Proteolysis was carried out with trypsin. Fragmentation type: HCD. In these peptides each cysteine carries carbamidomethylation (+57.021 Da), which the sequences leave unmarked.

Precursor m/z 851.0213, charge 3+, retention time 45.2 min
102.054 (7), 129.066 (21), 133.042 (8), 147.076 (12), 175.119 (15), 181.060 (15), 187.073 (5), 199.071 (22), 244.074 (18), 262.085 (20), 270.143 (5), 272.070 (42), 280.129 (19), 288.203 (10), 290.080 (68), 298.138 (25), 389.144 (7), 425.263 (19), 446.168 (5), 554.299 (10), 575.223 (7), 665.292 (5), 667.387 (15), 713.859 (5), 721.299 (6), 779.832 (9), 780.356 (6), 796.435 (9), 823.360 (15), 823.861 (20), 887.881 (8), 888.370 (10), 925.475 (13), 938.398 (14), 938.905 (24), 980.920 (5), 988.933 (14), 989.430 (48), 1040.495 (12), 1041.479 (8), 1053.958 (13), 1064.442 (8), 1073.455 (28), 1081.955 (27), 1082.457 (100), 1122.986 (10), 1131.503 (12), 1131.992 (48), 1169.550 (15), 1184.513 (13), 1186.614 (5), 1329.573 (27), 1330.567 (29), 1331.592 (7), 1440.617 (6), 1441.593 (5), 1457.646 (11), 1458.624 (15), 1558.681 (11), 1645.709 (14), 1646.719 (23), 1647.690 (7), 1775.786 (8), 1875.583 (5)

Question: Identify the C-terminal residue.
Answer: Arginine (R).

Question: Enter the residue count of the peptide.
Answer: Peptide length = 21 residues.

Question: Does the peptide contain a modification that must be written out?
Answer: Yes, this peptide has acetylation on the N-terminus.

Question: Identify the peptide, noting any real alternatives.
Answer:
1. [Acetyl]-SCVGETTESTQCEDEELEHLR (0.99)

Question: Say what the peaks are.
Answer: 102.054 -> a1, 133.042 -> immonium C(cam), 175.119 -> y1, 187.073 -> int. GE, 262.085 -> a2, 272.070 -> b2-H2O, 288.203 -> y2, 290.080 -> b2, 389.144 -> b3, 425.263 -> y3, 446.168 -> b4, 554.299 -> y4, 575.223 -> b5, 665.292 -> y10 2+, 667.387 -> y5, 779.832 -> y12 2+, 796.435 -> y6, 823.360 -> y13 2+, 823.861 -> y13 2+ M+1, 887.881 -> y14 2+, 925.475 -> y7, 938.398 -> y15 2+, 938.905 -> y15 2+ M+1, 988.933 -> y16 2+, 1040.495 -> y8, 1073.455 -> y18-NH3 2+, 1081.955 -> y18 2+, 1122.986 -> y19-NH3 2+, 1131.503 -> y19 2+, 1169.550 -> y9, 1329.573 -> y10, 1330.567 -> y10 M+1, 1440.617 -> y11-NH3, 1457.646 -> y11, 1558.681 -> y12, 1645.709 -> y13, 1646.719 -> y13 M+1

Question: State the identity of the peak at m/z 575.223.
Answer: m/z 575.223 is identified as b5, representing the first 5 residues (SCVGE), charge 1+.

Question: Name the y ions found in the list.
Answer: y1, y2, y3, y4, y5, y6, y7, y8, y9, y10, y11, y12, y13, y14, y15, y16, y18 and y19.

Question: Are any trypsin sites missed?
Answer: Zero.

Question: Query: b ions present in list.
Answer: b2, b3, b4 and b5.